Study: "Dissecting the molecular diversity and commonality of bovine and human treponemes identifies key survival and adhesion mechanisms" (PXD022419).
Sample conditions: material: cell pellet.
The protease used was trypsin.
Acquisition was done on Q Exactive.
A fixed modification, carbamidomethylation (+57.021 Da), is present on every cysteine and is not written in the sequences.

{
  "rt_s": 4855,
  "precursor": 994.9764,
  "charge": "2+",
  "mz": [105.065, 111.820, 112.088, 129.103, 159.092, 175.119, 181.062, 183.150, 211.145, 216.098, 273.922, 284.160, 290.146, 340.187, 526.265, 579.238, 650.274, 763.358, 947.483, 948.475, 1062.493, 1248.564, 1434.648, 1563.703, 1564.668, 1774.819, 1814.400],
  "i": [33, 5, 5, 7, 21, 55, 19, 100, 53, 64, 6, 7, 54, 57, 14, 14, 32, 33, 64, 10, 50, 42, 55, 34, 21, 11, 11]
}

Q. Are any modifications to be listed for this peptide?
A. No modifications to list.

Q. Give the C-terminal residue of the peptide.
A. Arginine, written R.

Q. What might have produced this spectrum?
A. SQPIEWWDALLASSDDR [99%]

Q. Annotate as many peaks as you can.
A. 175.119 = y1; 290.146 = y2; 579.238 = y5; 650.274 = y6; 763.358 = y7; 947.483 = y9; 1062.493 = y10; 1248.564 = y11; 1434.648 = y12; 1563.703 = y13; 216.098 = b2; 183.150 = internal-PI-CO; 211.145 = internal-PI; 340.187 = internal-PIE; 526.265 = internal-PIEW; 112.088 = imm. R-NH3; 159.092 = imm. W

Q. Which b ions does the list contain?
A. b2.